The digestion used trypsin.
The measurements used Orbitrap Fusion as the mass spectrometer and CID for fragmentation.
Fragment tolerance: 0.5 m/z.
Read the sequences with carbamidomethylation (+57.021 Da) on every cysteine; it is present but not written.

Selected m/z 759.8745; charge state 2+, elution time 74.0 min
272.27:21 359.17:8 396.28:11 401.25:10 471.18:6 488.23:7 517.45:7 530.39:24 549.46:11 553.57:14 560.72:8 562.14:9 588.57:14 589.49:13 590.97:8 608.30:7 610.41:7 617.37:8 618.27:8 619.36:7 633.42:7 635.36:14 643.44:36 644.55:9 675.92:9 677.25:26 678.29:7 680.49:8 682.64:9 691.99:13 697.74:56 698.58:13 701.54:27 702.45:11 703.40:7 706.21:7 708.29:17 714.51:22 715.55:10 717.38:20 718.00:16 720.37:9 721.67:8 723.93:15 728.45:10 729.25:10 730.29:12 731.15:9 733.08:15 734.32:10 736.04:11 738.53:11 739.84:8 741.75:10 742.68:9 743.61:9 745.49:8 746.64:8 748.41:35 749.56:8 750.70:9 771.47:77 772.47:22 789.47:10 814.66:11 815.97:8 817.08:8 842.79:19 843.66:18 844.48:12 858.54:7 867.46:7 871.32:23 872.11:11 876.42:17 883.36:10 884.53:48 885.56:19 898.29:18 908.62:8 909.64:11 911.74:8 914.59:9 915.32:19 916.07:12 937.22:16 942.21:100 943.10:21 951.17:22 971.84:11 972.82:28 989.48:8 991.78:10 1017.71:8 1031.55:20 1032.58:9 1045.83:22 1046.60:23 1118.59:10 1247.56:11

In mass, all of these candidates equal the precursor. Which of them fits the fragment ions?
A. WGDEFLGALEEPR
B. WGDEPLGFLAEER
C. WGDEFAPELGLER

Select A (WGDEFLGALEEPR). b and y ions with a match: 16 for A, 5 for B and 7 for C.

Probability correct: 0.99
Peak annotations: y2 272.27 | b3 359.17 | y3 401.25 | b4-NH3 471.18 | b4 488.23 | y4 530.39 | b5-H2O 617.37 | b5 635.36 | y5 643.44 | y5 isotope 644.55 | y6 714.51 | y6 isotope 715.55 | b6 748.41 | b6 isotope 749.56 | y7 771.47 | y7 isotope 772.47 | b8-H2O 858.54 | y8-NH3 867.46 | b8 876.42 | y8 884.53 | y8 isotope 885.56 | b9 989.48 | y9 1031.55 | y9 isotope 1032.58 | b10 1118.59 | b11 1247.56